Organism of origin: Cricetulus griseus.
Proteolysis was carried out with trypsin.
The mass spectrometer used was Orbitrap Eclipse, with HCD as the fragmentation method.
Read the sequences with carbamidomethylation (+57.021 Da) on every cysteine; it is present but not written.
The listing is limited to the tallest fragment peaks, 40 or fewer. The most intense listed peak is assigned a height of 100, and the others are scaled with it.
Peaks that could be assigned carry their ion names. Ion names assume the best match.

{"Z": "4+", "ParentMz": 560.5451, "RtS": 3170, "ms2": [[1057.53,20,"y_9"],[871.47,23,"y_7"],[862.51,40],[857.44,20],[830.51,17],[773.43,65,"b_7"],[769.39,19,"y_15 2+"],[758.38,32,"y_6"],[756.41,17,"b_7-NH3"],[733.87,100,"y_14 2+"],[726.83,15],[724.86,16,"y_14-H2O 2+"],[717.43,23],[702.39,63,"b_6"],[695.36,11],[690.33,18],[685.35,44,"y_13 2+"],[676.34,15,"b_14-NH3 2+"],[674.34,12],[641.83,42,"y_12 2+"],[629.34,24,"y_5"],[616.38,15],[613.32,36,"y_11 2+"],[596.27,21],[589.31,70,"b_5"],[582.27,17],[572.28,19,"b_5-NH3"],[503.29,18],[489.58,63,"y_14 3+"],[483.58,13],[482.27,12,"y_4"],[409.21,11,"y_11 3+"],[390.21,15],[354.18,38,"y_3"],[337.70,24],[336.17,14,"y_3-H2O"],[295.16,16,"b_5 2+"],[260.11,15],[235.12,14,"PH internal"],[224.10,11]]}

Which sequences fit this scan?
KFQQGIAPSGPAGELEFKPHT - 99%

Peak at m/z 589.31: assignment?
That peak, m/z 589.31, is b_5: the first 5 residues (KFQQG), charge 1+.